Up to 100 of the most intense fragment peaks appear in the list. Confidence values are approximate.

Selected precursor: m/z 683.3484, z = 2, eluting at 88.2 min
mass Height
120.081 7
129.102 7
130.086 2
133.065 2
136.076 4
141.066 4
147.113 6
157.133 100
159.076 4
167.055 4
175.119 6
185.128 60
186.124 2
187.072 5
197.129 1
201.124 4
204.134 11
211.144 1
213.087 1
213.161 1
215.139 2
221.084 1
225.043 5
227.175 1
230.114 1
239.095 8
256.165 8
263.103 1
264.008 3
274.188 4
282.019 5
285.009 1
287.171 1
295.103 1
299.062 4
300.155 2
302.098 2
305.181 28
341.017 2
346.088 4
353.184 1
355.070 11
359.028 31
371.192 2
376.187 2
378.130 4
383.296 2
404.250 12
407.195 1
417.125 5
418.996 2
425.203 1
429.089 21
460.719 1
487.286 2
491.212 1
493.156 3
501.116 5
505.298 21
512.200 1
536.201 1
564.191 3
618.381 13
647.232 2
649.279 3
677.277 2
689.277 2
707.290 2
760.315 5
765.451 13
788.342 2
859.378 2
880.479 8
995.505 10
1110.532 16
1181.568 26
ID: ALADDDFLTVTGK
Posterior probability: 0.99
PTMs: none
Formula: C60H96N14O22
Precursor mass error: -0.1 ppm
Bonds covered: 11 of 12
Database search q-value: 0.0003
Organism: Homo sapiens
Precursor neutral mass: 1364.682 Da
Residues whose order the peaks leave open: A1-L2
Peak assignments: 157.133 (a2); 185.128 (b2); 305.181 (y3); 1181.568 (y11); 505.298 (y5); 1110.532 (y10); 618.381 (y6); 765.451 (y7); 404.250 (y4); 204.134 (y2); 995.505 (y9); 880.479 (y8); 256.165 (b3); 129.102 (y1-18); 120.081 (immonium F); 147.113 (y1); 187.072 (int AD); 417.125 (int ADDD); 378.130 (int DDF); 201.124 (int TV); 346.088 (int DDD); 159.076 (int TG); 141.066 (int TG-18); 493.156 (int DDDF); 215.139 (int LT); 376.187 (int DFL); 300.155 (int LAD); 130.086 (y1-17); 487.286 (y5-18); 302.098 (int ADD); 371.192 (b4); 186.124 (y2-18); 197.129 (int LT-18); 353.184 (b4-18); 263.103 (int DF); 491.212 (int DDFL); 287.171 (y3-18)

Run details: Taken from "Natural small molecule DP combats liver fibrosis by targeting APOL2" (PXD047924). Species of origin: Homo sapiens. Enzymatic digestion was performed using trypsin. Mass spectrometer: Q Exactive. Fragmentation method: HCD.